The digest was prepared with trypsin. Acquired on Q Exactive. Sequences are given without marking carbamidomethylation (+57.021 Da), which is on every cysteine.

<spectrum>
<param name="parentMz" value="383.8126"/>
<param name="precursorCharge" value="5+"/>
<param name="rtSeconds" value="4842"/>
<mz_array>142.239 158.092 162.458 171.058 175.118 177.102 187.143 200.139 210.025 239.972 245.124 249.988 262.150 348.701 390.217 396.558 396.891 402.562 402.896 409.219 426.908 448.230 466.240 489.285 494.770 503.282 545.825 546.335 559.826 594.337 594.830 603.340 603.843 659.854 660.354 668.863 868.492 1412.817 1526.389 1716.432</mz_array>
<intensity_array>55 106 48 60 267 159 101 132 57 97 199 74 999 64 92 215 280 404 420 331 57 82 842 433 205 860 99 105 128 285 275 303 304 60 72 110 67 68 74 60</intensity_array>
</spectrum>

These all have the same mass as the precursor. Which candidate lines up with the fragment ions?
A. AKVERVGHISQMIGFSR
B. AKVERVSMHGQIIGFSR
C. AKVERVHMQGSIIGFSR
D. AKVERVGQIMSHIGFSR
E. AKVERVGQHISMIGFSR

AKVERVGQHISMIGFSR, labeled E.

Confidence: very strong, 99%
Marked peaks:
158.092: y1-NH3
175.118: y1
200.139: b2
245.124: y2-NH3
262.150: y2
402.562: b11 3+
402.896: b11 3+ isotope
409.219: y3
448.230: y4-H2O
466.240: y4
494.770: b9-NH3 2+
503.282: b9 2+
559.826: b10 2+
594.337: b11-H2O 2+
594.830: b11-NH3 2+
603.340: b11 2+
603.843: b11 2+ isotope
659.854: b12-H2O 2+
660.354: b12-H2O 2+ isotope
668.863: b12 2+
868.492: b8